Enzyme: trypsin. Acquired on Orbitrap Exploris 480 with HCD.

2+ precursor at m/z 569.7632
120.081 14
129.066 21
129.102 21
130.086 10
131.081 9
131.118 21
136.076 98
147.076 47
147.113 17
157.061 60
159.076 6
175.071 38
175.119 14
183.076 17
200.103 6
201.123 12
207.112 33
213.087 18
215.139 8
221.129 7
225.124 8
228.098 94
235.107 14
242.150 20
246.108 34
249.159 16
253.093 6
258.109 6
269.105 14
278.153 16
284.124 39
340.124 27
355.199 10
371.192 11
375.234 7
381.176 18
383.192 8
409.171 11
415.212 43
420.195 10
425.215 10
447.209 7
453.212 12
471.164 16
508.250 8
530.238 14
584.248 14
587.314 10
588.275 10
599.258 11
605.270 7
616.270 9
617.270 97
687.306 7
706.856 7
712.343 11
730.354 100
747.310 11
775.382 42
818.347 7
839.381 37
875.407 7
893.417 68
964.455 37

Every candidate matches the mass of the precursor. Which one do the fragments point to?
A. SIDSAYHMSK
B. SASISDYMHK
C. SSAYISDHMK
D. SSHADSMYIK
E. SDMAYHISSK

SSAYISDHMK (C).

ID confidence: confident
Interpreted peaks:
147.11: y1 +K
278.15: y2 +M
415.21: y3 +H
530.24: y4 +D
617.27: y5 +S
730.35: y6 +I
893.42: y7 +Y
447.21: y7(2+)
964.46: y8 +A
175.07: b2 +SS
246.11: b3 +A
409.17: b4 +Y
129.10: y1-H2O
130.09: y1-NH3
599.26: y5-H2O
712.34: y6-H2O
875.41: y7-H2O
157.06: b2-H2O
228.10: b3-H2O
147.08: a2
381.18: a4
131.08: SA-CO internal
159.08: SA internal
201.12: IS internal
207.11: AY-CO internal
235.11: AY internal
253.09: DH internal
269.11: HM internal
340.12: SDH internal
453.21: ISDH internal
471.16: SDHM internal
136.08: immonium Y